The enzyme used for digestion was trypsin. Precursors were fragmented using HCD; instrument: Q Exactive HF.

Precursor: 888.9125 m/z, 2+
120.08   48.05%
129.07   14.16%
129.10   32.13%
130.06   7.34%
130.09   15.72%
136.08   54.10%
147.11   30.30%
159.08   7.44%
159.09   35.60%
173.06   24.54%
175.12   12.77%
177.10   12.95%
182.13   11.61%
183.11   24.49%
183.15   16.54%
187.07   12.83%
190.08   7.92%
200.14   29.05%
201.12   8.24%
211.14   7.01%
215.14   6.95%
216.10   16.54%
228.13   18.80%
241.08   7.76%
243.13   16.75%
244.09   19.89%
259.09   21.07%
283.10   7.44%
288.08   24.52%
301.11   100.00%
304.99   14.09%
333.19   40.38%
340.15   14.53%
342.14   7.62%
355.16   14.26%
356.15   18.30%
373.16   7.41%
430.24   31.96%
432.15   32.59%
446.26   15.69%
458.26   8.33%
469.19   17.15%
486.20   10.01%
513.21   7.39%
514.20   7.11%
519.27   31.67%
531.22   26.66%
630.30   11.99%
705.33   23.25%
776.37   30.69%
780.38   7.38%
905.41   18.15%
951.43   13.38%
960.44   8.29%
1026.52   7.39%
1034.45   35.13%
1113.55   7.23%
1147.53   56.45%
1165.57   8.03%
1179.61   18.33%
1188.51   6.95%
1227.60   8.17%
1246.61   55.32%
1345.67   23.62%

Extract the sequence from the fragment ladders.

Precursor record: m/z 888.9125 | charge 2+ | neutral mass 1775.810 Da.

Reading from the C-terminal end, the y series starts at water plus a proton (19.018):
y1 147.11: +128.09 = K
y2 333.19: +186.08 = W
y3 519.27: +186.08 = W
y ion 705.33: +186.06 = a gap that may be W, or A + D, or E + G (this step gives no order)
y ion 776.37: +71.04 = A
y ion 905.41: +129.04 = E
y ion 1034.45: +129.04 = E
y ion 1147.53: +113.08 = L/I
y ion 1246.61: +99.08 = V
y ion 1345.67: +99.06 = V
Subtracting the last y ion from MH+: 431.15 = a stretch of undetermined residues

The b ions, taken from the N-terminus, build up from a proton (1.007):
b2 173.06: +172.05 = a gap that may be D + G (this step gives no order)
b3 301.11: +128.05 = Q
b4 432.15: +131.04 = M
b5 531.22: +99.07 = V

These singly charged ions give only part of the sequence: {172.05}QMVVLEEA{186.06}WWK. Mass does not tell L from I, so L stands for either.

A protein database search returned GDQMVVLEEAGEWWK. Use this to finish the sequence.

172.05 Da is GD, whose residues add up to 172.048.
186.06 Da is GE, whose residues add up to 186.064.
Its calculated mass is 1775.819 Da, and the precursor gives 1775.810.

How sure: confident, 99%
Matched peaks: 147.11: y1+, 333.19: y2+, 519.27: y3+, 705.33: y5+, 776.37: y6+, 905.41: y7+, 1034.45: y8+, 1147.53: y9+, 1246.61: y10+, 1345.67: y11+, 173.06: b2+, 301.11: b3+, 432.15: b4+, 531.22: b5+, 129.10: y1-H2O+, 130.09: y1-NH3+, 630.30: y4-H2O+, 283.10: b3-H2O+, 513.21: b5-H2O+, 514.20: b5-NH3+, 129.07: internal AG, 159.08: internal GE-CO, 187.07: internal GE, 215.14: internal LE-CO, 216.10: internal DQ-CO, 241.08: internal EE-H2O, 243.13: internal LE, 244.09: internal DQ, 259.09: internal EE, 159.09: immonium W